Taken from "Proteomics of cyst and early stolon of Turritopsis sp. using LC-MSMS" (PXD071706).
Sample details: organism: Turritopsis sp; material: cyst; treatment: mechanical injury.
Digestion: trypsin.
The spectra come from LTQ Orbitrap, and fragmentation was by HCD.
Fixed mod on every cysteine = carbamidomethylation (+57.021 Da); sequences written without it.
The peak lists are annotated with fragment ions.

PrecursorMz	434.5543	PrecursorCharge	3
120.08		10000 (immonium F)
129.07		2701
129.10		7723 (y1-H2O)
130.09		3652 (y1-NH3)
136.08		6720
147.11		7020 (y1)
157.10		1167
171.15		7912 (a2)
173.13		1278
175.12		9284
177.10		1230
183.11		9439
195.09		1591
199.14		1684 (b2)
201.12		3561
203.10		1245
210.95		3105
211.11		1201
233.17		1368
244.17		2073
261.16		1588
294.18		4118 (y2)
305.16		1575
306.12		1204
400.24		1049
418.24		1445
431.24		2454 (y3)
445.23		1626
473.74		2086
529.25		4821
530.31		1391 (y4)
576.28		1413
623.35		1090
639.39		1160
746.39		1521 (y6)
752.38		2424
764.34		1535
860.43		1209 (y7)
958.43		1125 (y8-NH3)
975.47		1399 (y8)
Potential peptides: {"VVGADNSEVHFK": "confident"}
Monoisotopic mass: 1300.6412 Da; Precursor mass error: -0.1 ppm; Explained intensity: 43%; Bond coverage: 8 of 11; Neutral mass: 1300.641 Da; Residues whose order the peaks leave open: G3-A4, S7-E8